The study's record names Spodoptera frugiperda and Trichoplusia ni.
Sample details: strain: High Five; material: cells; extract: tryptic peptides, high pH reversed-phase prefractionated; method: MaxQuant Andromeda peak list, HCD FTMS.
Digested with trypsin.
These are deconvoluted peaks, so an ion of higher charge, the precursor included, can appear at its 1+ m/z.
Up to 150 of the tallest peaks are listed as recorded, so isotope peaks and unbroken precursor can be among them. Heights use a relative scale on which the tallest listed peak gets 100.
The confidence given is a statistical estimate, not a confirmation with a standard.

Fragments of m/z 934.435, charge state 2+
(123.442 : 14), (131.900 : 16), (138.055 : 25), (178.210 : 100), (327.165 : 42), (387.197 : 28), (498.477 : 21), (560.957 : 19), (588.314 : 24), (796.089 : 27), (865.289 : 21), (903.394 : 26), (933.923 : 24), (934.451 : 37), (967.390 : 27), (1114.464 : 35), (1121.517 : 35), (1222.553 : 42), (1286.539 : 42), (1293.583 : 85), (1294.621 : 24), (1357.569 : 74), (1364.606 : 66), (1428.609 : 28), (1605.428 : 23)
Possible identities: {"SPAALAATAFGWTGN(+0.98)M(+15.99)ER": 0.65, "SPAALAATAFGW(+15.99)TGN(+0.98)MER": 0.15, "anything else": 0.20}
Marked peaks (first sequence): 327.165 -> b4, 387.197 -> y3-CH4SO, 903.394 -> y8-CH4SO, 967.390 -> y8, 1114.464 -> y9, 1286.539 -> y11, 1293.583 -> y12-CH4SO, 1357.569 -> y12, 1428.609 -> y13